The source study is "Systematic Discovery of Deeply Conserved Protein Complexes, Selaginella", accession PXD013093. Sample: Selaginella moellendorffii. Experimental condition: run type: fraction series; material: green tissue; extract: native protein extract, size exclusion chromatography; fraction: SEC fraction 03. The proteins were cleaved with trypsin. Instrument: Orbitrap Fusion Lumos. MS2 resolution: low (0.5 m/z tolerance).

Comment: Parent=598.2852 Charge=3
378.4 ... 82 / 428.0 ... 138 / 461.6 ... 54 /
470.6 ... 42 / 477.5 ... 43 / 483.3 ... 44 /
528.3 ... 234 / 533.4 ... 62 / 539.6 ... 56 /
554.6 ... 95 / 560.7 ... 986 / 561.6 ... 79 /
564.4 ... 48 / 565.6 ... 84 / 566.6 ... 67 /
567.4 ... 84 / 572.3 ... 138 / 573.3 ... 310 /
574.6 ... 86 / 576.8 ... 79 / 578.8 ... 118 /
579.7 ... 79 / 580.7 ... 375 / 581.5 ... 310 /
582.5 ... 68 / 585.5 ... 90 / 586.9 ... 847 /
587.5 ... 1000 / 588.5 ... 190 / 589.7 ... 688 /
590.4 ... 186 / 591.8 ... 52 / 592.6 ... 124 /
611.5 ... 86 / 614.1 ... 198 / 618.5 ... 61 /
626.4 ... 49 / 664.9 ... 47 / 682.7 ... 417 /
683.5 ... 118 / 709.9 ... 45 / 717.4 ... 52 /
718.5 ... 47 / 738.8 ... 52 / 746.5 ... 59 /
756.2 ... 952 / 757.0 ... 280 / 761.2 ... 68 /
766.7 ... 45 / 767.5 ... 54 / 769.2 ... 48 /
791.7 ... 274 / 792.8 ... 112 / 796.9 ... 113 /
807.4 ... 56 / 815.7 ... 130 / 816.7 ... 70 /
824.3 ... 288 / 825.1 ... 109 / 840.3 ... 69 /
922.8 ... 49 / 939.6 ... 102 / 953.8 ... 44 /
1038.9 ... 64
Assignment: NPAFHGWEVHEQVDK, almost certain
Monoisotopic mass: 1791.8329 Da
Error: +0.5 ppm
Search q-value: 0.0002
Observed mass: 1791.834 Da
Residues whose order the peaks leave open: W7-E8, E11-D14
Ion assignments:
- y_6^2, 378.4
- y_7^2, 428.0
- y_13^3, 528.3
- y_14^3, 560.7
- b_5, 567.4
- y_9^2, 585.5
- precursor-H2O^3, 592.6
- y_10^2, 614.1
- y_5, 618.5
- y_11^2, 682.7
- y_12^2, 756.2
- y_13^2, 791.7
- b_14^2, 824.3
- b_8, 939.6